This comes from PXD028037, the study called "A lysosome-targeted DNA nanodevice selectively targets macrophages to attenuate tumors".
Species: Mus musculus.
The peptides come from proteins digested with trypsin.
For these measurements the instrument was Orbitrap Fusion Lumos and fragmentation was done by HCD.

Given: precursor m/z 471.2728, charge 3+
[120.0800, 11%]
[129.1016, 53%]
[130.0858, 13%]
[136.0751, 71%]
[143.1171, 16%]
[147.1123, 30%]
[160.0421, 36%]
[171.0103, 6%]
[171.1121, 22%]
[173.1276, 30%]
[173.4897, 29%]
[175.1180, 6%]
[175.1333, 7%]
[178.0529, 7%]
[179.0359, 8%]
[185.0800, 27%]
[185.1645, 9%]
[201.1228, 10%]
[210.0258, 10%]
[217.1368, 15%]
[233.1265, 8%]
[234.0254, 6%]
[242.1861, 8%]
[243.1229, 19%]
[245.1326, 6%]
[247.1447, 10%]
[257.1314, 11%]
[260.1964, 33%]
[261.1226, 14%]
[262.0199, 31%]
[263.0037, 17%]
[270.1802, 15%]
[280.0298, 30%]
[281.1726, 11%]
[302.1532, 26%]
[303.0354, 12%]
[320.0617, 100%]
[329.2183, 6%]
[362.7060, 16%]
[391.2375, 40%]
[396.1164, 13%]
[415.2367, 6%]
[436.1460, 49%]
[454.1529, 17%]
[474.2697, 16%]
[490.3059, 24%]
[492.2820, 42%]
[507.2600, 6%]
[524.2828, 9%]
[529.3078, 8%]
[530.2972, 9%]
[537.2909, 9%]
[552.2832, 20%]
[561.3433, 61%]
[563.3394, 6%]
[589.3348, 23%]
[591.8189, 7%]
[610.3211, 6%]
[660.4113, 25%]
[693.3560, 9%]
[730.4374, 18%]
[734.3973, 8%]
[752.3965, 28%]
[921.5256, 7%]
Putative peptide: SLKYPYVAVMLK, very high
Mods: none
Molecular formula: C68H110N14O16S
Precursor error: +1.5 ppm
Explained intensity: 48%
Bonds covered: 10 of 11
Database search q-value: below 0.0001
Protein match: COMM domain-containing protein 6 (Commd6, Q3V4B5)
Location: 39-50
Organism: Mus musculus
Neutral mass: 1410.797 Da
What each peak is: y1-H2O (129.10), y1-NH3 (130.09), imm. Y (136.08), y1 (147.11), a2 (173.13), b2 (201.12), y2-H2O (242.19), y2 (260.20), internal VAV (270.18), y5++ (281.17), internal AVM (302.15), b3 (329.22), y3 (391.24), internal AVML (415.24), b4-H2O (474.27), y4 (490.31), b4 (492.28), internal PYVAV (530.30), internal KYPY (552.28), y5 (561.34), b5 (589.33), y6 (660.41), b6 (752.40)